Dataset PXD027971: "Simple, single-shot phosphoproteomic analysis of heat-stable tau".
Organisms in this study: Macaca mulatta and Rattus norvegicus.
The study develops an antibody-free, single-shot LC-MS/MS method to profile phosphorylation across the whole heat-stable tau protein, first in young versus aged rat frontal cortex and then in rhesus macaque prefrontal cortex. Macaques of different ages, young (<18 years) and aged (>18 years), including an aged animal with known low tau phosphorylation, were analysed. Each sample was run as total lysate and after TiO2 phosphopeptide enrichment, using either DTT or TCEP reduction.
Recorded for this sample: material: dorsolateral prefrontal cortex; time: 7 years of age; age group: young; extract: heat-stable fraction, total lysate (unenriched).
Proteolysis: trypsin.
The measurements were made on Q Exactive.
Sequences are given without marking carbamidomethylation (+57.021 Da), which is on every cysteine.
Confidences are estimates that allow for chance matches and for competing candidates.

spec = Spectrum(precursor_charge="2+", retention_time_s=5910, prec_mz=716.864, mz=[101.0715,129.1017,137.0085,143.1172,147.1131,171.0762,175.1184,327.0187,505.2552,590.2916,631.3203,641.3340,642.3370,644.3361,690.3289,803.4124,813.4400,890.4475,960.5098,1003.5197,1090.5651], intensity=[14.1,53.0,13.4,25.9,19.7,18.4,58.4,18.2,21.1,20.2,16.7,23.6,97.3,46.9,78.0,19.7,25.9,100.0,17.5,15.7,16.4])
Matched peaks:
175.1184 y_1 +R
505.2552 y_5
690.3289 y_7 +GQ
803.4124 y_8 +I
890.4475 y_9 +S
1003.5197 y_10 +L
1090.5651 y_11 +S
143.1172 a_2
101.0715 immonium Q
Leading candidate: GLDGSLSIGQGMAAR
Certainty: 0.50
Close rivals: GIDGSLSIGQGMAAR (prob. 0.50)
I/L variants: identical fragment masses.
Measured neutral mass: 1431.713 Da